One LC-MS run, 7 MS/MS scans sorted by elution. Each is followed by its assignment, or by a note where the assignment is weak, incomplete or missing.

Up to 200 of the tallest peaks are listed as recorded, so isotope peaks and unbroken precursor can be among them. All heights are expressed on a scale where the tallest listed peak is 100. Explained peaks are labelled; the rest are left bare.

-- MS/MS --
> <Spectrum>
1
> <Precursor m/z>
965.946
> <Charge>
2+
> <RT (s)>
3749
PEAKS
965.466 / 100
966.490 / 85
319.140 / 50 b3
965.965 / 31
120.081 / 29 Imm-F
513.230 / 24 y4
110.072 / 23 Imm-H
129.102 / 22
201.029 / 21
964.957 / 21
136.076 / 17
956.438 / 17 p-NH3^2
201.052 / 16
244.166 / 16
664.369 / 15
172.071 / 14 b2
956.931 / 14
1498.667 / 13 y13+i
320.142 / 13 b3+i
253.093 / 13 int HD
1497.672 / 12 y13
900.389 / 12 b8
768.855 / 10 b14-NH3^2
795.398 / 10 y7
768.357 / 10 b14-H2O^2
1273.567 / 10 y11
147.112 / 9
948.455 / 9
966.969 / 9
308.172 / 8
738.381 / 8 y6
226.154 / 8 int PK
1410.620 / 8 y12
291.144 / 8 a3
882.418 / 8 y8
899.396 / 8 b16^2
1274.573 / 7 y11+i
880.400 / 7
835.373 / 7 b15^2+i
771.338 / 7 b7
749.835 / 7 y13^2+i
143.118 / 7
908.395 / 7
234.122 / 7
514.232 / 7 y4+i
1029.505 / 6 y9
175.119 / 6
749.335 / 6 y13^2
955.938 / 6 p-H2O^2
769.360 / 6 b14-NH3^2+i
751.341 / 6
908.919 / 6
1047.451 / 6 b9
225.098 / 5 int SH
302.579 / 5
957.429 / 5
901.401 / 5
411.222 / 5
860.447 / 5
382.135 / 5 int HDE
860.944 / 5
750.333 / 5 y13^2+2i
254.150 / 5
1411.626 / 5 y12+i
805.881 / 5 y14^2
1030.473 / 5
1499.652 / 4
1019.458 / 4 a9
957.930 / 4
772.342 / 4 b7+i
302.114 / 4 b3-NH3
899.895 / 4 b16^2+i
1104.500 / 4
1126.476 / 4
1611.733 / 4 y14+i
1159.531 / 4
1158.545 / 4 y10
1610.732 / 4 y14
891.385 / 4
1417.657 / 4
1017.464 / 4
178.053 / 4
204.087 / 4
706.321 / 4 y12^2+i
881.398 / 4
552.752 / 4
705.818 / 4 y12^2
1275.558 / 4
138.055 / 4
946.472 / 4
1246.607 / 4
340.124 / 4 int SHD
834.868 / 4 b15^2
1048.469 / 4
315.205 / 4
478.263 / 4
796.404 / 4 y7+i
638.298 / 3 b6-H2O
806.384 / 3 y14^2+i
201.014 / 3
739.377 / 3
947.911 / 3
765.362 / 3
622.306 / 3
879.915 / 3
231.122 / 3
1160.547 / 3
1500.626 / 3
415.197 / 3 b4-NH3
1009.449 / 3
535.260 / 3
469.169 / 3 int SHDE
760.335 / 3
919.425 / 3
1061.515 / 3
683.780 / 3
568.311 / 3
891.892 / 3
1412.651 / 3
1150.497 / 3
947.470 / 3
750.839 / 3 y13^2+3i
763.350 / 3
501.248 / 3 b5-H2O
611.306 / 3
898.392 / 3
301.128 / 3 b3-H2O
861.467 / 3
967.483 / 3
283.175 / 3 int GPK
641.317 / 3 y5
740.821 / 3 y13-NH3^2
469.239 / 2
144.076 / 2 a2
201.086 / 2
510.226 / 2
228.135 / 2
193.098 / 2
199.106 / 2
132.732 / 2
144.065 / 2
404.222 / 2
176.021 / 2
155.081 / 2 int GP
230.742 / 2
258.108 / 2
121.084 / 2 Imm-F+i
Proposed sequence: NGFISHDEFSGPKHDEL isolated at M+2
Estimated confidence: very strong
Calculated monoisotopic mass: 1927.8701 Da
Protein's organism: Tenebrio molitor

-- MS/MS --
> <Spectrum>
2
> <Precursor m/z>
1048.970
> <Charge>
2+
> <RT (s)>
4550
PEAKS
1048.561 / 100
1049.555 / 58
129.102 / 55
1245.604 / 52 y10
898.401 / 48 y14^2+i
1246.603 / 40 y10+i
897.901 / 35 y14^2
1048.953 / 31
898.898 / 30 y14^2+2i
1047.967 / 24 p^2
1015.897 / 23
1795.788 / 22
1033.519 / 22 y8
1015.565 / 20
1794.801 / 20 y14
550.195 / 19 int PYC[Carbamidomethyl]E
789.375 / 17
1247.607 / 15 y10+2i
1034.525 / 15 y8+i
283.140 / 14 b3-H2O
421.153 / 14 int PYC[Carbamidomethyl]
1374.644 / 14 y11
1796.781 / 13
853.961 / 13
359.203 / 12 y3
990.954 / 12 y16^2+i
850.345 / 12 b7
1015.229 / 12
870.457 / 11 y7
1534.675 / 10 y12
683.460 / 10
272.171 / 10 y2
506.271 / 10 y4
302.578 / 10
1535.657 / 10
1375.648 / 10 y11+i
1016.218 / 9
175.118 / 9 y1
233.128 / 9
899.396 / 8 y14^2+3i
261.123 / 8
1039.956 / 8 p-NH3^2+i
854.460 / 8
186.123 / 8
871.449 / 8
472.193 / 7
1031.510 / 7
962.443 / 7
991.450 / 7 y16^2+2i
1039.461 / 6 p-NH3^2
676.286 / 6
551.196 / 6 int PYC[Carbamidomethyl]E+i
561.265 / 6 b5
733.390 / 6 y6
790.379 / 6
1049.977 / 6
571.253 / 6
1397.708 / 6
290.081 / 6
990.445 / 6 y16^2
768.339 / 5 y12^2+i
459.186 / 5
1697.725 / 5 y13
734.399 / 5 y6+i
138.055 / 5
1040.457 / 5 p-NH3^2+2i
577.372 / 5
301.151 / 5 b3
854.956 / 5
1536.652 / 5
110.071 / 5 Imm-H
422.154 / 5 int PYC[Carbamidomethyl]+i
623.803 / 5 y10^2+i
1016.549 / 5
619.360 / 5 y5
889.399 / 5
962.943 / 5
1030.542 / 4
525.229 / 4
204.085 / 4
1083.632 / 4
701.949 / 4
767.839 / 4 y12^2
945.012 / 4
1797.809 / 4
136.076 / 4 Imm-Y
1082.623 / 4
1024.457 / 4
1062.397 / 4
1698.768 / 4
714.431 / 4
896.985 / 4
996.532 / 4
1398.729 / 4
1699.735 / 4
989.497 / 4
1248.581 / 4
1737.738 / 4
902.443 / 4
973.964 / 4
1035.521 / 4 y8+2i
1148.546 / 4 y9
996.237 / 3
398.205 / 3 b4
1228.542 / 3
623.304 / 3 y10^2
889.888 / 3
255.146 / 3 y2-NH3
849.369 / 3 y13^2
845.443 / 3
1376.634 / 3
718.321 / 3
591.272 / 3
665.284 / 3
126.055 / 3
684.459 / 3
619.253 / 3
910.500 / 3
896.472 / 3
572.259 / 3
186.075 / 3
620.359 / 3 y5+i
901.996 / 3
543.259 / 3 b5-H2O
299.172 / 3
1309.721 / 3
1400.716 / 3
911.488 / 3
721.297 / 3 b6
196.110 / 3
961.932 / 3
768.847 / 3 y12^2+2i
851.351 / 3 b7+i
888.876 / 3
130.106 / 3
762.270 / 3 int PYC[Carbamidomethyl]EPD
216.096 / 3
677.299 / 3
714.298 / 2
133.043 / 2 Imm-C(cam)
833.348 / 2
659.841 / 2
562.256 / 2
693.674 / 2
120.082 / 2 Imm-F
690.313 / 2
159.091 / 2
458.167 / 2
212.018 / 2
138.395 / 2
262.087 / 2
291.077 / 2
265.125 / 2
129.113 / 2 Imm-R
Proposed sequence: DGKPYC[Carbamidomethyl]EPDYHNLFSPR isolated at M+2
Estimated confidence: very strong
Calculated monoisotopic mass: 2093.9265 Da
Protein's organism: Tenebrio molitor

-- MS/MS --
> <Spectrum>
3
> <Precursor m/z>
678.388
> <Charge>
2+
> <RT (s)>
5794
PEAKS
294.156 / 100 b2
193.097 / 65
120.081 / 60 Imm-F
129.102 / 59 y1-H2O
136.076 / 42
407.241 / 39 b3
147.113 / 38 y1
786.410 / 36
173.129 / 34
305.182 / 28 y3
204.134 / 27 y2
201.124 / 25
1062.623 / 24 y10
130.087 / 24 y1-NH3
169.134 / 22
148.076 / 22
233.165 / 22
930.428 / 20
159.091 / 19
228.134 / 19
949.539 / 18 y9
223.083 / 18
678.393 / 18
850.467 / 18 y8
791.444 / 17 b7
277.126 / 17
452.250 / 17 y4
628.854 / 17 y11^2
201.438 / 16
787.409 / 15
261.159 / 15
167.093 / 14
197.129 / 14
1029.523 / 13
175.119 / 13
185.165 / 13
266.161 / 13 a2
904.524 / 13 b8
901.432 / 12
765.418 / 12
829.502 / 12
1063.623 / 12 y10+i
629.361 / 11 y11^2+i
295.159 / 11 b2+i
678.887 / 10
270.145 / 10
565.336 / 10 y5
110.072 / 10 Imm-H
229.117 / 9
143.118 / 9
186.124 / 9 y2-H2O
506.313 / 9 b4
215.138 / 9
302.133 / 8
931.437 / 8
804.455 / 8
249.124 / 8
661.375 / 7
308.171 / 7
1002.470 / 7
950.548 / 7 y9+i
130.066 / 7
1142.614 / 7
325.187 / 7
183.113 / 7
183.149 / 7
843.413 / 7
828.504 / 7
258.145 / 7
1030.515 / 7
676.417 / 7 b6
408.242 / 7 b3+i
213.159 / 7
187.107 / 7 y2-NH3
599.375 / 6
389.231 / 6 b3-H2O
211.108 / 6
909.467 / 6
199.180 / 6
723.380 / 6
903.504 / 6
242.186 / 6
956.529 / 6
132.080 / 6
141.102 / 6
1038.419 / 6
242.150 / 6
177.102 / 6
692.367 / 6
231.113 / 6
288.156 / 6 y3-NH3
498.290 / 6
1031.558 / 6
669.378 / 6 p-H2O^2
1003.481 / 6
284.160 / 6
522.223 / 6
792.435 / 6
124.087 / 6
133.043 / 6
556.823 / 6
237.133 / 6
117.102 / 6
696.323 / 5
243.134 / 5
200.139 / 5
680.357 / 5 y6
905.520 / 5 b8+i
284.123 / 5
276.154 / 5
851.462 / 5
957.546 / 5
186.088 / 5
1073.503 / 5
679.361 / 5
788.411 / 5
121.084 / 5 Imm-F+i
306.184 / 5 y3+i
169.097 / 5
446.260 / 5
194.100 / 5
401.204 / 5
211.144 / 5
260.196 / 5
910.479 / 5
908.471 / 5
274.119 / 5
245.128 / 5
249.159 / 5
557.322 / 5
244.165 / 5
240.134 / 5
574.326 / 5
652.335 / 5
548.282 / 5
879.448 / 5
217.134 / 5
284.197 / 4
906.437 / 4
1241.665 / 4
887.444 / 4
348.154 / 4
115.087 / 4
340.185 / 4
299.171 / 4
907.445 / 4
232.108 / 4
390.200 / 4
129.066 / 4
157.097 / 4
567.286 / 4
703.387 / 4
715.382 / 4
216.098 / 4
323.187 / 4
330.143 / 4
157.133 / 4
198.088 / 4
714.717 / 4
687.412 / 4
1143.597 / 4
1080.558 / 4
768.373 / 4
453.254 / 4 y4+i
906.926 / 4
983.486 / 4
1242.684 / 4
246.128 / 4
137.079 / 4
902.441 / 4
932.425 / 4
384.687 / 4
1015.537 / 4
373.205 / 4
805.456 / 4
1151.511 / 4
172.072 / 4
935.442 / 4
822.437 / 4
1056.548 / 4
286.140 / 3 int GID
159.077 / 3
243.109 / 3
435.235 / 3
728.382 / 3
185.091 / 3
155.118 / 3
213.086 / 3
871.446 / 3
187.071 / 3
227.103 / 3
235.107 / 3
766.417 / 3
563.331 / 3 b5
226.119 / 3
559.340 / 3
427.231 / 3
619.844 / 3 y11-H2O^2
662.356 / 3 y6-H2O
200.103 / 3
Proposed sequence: VH[Carbamidomethyl]LVGIDIFTGK
Estimated confidence: moderate

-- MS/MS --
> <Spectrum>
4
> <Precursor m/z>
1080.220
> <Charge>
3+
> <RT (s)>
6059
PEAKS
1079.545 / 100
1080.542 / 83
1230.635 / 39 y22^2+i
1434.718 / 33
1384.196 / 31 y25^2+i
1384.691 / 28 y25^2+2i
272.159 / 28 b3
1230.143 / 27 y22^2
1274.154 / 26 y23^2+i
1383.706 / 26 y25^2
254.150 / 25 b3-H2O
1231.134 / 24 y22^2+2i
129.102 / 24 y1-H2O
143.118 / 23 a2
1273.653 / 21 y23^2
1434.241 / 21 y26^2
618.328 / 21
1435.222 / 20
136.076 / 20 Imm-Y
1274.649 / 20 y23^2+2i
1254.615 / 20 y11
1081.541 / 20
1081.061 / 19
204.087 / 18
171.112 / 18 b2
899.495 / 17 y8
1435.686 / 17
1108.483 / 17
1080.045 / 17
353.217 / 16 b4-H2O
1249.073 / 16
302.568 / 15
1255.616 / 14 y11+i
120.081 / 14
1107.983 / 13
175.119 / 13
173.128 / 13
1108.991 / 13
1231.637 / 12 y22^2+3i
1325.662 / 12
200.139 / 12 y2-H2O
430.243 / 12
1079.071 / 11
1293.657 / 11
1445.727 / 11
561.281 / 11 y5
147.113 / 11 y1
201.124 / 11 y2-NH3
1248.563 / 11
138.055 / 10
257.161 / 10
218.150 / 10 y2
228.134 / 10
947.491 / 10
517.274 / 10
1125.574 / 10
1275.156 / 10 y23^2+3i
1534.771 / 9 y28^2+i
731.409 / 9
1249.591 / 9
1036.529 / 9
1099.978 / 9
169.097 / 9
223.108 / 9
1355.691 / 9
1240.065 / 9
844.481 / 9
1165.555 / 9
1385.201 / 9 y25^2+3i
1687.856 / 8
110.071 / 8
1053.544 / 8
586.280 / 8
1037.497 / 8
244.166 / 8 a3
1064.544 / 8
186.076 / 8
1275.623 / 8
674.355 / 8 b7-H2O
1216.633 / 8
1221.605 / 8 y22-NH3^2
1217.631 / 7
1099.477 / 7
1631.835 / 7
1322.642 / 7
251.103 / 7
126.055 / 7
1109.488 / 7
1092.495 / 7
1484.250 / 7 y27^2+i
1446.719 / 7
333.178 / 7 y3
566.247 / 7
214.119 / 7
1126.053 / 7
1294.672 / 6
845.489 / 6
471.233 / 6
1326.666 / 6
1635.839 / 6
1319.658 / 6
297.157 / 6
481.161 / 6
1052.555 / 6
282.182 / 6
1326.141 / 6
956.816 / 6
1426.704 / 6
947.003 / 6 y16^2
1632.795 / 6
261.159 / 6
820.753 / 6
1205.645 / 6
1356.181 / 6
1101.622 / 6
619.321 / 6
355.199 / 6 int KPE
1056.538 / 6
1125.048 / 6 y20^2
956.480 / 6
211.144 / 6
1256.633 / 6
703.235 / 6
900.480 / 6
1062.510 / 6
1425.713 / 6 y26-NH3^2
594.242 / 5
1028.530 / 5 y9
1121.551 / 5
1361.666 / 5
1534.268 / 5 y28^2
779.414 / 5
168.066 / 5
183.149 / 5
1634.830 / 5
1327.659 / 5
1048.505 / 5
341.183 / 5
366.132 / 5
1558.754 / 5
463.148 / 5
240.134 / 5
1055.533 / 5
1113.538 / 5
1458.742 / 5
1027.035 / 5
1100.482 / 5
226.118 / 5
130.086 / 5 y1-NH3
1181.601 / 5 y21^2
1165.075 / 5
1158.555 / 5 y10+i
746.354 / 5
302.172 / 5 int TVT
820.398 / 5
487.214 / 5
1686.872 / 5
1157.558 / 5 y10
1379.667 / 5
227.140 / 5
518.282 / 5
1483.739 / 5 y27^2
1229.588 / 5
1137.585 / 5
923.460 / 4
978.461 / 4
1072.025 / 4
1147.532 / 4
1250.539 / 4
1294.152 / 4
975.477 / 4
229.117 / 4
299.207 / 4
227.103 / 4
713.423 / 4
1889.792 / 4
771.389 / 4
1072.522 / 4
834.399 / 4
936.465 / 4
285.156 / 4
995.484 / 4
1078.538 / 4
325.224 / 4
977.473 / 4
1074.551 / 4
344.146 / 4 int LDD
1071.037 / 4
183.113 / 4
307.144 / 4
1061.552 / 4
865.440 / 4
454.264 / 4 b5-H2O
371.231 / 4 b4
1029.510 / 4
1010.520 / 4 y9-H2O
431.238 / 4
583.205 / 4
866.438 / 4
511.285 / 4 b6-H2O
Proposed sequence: GITVTGYSPLGSPDRPWAKPEEPQLLDDAK isolated at M+1
Estimated confidence: very strong
Calculated monoisotopic mass: 3236.6354 Da
Protein's organism: Tenebrio molitor

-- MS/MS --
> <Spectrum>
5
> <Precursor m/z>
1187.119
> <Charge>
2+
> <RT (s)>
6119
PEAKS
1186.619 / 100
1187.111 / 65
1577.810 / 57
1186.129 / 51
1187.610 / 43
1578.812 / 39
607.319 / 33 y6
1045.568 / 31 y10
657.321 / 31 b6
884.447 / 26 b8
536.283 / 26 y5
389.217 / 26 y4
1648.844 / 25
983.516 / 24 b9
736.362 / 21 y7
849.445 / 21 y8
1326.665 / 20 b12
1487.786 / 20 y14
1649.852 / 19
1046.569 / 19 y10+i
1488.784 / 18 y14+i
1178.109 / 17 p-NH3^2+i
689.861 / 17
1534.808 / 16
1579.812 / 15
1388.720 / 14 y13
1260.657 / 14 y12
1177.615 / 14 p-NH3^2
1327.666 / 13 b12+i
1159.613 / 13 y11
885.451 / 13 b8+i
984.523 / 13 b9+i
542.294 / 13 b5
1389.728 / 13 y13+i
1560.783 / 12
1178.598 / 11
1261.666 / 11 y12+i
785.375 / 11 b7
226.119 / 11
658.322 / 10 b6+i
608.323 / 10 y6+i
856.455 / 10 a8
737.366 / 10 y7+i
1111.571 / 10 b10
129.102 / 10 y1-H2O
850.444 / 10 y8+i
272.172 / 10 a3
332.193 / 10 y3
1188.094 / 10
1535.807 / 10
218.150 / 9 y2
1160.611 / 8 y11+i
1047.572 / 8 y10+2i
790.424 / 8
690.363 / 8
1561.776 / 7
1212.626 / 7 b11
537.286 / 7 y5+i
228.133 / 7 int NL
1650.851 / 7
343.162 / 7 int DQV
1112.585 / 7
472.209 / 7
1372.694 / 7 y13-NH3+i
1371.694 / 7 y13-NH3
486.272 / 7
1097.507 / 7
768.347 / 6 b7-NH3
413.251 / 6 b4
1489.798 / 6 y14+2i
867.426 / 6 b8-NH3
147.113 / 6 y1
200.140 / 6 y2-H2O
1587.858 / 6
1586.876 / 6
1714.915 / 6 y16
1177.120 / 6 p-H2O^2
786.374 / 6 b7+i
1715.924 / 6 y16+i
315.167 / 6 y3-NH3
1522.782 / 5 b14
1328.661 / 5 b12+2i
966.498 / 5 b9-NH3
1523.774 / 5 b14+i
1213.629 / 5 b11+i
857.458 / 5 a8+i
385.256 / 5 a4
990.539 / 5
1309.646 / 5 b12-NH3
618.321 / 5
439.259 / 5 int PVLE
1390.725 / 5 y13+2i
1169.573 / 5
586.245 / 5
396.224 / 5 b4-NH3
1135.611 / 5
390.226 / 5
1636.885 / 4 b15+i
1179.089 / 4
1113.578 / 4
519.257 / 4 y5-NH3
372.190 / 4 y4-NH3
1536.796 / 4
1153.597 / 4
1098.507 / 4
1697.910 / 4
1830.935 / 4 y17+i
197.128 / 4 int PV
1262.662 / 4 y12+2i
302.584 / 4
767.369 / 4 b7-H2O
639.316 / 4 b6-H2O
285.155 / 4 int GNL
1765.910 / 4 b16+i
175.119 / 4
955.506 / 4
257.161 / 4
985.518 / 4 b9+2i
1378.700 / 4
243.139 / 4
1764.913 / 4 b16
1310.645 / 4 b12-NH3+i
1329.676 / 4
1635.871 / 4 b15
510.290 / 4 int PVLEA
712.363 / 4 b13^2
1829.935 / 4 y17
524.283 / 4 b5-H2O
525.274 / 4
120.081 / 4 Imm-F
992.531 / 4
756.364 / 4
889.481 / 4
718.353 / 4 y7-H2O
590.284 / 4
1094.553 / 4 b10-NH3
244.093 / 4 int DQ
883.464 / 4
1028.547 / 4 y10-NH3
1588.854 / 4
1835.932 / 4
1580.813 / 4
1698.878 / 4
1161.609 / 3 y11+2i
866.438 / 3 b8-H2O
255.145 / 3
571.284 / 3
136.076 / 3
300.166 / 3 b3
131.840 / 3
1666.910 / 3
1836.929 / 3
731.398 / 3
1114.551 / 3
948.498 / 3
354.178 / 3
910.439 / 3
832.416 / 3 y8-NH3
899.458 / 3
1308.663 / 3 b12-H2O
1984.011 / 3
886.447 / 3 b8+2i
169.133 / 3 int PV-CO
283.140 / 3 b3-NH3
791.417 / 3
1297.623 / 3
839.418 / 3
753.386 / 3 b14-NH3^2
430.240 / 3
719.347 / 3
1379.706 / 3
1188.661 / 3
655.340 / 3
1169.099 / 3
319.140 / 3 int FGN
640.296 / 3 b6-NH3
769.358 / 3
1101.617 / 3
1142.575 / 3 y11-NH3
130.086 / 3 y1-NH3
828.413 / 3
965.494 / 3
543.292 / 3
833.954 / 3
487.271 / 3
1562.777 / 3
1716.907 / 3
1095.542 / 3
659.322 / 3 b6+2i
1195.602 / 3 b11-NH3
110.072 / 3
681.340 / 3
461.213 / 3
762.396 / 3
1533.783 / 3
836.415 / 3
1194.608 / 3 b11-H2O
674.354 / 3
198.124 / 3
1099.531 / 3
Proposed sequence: KGNLEDQVVQTNPVLEAFGNAK isolated at M+2
Estimated confidence: very strong
Calculated monoisotopic mass: 2370.2179 Da
Protein's organism: Tenebrio molitor

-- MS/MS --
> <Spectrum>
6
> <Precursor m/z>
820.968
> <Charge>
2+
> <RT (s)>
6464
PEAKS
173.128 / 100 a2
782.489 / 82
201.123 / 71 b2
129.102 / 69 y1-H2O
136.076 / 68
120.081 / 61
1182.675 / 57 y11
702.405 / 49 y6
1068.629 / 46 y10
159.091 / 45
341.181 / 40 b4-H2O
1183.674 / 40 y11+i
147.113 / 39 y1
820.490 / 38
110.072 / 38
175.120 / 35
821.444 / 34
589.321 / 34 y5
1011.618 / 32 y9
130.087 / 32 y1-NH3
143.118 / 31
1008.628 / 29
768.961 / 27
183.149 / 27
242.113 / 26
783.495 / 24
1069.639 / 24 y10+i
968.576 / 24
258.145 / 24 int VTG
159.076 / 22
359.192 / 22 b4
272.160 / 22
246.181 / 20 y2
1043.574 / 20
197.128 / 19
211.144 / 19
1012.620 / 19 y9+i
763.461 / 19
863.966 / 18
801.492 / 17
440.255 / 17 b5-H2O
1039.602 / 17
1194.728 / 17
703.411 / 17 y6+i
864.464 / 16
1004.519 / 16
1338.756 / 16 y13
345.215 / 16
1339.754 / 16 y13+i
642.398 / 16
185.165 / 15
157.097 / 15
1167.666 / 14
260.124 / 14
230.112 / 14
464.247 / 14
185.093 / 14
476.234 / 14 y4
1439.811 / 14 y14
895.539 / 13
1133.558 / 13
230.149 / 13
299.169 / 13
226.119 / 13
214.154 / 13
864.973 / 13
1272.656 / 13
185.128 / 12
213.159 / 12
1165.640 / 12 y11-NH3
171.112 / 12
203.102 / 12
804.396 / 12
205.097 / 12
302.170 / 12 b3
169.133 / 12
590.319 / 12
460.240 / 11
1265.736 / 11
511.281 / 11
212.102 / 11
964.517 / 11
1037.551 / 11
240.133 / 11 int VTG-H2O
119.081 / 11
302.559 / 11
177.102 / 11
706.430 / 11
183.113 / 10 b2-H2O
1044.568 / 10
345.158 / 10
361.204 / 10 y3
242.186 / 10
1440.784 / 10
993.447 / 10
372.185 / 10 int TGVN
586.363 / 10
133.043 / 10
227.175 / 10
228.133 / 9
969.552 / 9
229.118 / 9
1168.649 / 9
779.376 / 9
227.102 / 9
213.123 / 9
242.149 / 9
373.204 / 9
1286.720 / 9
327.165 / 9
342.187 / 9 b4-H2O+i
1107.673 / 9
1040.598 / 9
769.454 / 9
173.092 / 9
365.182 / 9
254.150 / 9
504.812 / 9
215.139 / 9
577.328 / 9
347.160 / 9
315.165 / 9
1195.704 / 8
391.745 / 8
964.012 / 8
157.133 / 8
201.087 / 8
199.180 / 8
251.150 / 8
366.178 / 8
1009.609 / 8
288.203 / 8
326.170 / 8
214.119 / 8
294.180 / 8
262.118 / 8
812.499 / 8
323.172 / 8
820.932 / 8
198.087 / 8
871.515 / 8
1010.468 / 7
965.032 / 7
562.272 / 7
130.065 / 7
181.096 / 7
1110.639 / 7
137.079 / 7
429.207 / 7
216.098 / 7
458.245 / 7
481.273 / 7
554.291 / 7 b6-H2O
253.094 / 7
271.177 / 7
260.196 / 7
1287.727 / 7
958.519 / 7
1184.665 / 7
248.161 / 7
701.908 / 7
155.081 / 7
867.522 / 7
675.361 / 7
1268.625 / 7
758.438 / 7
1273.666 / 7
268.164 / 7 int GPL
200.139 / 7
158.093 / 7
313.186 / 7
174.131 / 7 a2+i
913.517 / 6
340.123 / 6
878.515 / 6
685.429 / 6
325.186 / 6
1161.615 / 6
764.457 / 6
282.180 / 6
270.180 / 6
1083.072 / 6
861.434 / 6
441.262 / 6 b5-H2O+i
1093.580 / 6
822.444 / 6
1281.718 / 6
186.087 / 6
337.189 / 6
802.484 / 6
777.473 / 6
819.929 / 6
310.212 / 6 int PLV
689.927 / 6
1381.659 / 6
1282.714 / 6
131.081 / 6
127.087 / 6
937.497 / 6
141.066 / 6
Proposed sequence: TVTGVNGPLVILDDVK isolated at M+1
Estimated confidence: very strong
Calculated monoisotopic mass: 1638.9192 Da
Protein's organism: Tenebrio molitor

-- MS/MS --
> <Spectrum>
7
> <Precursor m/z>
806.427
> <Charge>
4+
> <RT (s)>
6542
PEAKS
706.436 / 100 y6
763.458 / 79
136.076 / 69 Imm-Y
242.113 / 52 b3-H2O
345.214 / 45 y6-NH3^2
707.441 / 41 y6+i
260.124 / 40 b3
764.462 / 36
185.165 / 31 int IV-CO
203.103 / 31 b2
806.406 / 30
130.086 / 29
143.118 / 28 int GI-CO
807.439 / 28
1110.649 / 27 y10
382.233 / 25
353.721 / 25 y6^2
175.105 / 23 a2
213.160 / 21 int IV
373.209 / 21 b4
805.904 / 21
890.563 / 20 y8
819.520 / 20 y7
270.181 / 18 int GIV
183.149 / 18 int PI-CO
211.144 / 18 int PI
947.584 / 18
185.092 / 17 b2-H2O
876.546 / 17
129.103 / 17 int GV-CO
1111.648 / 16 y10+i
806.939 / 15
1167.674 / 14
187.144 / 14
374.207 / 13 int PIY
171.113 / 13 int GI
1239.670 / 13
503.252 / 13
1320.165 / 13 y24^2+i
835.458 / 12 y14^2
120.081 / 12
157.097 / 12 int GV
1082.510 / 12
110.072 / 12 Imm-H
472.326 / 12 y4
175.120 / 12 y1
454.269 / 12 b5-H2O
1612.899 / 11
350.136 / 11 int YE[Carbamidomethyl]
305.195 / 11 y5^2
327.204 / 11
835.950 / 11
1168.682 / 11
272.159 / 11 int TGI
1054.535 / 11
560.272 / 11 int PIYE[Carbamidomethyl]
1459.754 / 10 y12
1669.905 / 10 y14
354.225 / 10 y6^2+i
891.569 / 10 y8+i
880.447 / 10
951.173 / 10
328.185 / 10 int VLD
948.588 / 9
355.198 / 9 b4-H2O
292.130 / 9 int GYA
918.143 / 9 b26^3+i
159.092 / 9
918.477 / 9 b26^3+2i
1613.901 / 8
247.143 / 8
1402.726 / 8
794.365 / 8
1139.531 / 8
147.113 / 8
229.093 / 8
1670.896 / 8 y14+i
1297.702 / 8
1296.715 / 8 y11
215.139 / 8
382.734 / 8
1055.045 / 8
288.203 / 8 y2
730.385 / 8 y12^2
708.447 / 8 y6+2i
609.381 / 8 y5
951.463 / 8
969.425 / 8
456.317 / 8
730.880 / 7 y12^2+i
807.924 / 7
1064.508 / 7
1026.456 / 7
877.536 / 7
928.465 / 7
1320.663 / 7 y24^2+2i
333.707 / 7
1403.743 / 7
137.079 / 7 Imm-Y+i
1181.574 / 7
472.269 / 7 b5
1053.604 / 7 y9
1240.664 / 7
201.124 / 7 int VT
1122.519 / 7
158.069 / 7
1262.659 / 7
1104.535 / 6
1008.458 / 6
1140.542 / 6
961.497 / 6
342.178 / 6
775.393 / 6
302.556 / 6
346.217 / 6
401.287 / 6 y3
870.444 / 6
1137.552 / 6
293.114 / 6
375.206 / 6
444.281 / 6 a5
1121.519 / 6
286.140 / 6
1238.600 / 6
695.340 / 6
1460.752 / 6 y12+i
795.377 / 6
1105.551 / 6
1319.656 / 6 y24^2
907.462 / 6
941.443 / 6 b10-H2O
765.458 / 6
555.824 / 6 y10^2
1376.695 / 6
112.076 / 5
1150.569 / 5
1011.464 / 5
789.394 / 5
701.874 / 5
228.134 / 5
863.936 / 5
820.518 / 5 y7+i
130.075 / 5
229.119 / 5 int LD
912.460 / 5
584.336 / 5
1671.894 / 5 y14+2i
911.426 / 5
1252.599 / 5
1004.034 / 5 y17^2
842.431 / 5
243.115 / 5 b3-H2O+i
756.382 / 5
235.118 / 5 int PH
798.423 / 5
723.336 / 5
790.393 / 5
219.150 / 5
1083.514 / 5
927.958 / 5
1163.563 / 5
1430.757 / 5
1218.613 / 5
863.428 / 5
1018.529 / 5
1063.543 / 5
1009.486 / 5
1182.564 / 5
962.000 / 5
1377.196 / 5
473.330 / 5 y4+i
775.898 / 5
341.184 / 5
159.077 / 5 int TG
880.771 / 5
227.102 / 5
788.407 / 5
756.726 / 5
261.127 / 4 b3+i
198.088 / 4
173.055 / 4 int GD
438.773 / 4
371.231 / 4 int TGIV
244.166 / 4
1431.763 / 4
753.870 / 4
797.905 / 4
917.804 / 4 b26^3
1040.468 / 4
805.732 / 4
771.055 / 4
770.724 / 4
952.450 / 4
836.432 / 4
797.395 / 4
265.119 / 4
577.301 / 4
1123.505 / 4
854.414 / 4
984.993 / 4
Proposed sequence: TTGIVLDSGDGVTHTVPIYE[Carbamidomethyl]GYALPHAILR
Estimated confidence: very weak
Also possible: TTGIVLDSGDGVTHTVPIYEGYALPH[Carbamidomethyl]AILR, very weak

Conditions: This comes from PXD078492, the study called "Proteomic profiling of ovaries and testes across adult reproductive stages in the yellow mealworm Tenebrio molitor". This sample is of Tenebrio molitor origin. Conditions of this sample: material: ovary; time: 1 days post-eclosion. Peptides were generated by digestion with trypsin. Setup: Q Exactive HF, HCD.